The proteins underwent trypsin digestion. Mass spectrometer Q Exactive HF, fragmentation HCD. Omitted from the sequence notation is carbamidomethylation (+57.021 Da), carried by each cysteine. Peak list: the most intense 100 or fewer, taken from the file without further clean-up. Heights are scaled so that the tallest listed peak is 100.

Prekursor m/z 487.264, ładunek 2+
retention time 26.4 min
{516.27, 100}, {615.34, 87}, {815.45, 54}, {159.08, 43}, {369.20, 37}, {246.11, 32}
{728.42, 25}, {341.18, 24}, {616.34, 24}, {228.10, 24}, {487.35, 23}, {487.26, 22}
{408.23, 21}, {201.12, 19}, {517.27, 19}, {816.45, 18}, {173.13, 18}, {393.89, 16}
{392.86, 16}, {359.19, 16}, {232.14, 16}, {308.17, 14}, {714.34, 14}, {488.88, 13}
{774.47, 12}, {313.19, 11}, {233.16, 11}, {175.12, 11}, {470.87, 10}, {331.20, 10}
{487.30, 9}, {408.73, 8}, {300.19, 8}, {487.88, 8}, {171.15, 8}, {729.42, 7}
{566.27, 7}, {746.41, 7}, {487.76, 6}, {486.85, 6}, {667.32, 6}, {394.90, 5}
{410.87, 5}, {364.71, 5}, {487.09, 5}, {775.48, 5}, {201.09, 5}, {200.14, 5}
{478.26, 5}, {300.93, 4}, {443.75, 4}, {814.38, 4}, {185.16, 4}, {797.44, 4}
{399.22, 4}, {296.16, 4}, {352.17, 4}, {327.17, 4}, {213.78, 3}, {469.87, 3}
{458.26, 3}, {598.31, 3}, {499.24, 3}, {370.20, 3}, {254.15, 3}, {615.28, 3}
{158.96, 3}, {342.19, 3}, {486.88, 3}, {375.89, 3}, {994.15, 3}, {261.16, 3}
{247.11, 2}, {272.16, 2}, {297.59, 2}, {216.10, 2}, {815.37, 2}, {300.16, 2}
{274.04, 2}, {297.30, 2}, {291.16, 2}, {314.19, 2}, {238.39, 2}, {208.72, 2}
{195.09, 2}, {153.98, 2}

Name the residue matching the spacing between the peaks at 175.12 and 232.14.
The gap comes to 57.02. The residue that fits is glycine (G), residue mass 57.02.

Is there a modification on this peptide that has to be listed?
No, none to report.

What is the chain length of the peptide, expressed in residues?
Residues: 9.

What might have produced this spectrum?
{"SASLVFHGR": "99%"}

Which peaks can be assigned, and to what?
[(159.08, "b2"), (173.13, "internal-SL-CO"), (175.12, "y1"), (195.09, "internal-HG"), (201.12, "internal-SL"), (228.10, "b3-H2O"), (232.14, "y2"), (246.11, "b3"), (247.11, "b3 M+1"), (254.15, "internal-ASL-H2O"), (272.16, "internal-ASL"), (300.19, "internal-SLV"), (308.17, "y5^2+"), (331.20, "a4"), (341.18, "b4-H2O"), (342.19, "b4-H2O M+1"), (352.17, "y3-NH3"), (359.19, "b4"), (364.71, "y6^2+"), (369.20, "y3"), (370.20, "y3 M+1"), (399.22, "y7-H2O^2+"), (408.23, "y7^2+"), (408.73, "y7^2+ M+1"), (443.75, "y8^2+"), (458.26, "b5"), (478.26, "precursor-H2O^2+"), (487.26, "precursor^2+"), (487.76, "precursor^2+ M+1"), (499.24, "y4-NH3"), (516.27, "y4"), (517.27, "y4 M+1"), (598.31, "y5-NH3"), (615.34, "y5"), (616.34, "y5 M+1"), (728.42, "y6"), (729.42, "y6 M+1"), (797.44, "y7-H2O"), (815.45, "y7"), (816.45, "y7 M+1")]

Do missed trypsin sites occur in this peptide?
No missed cleavages.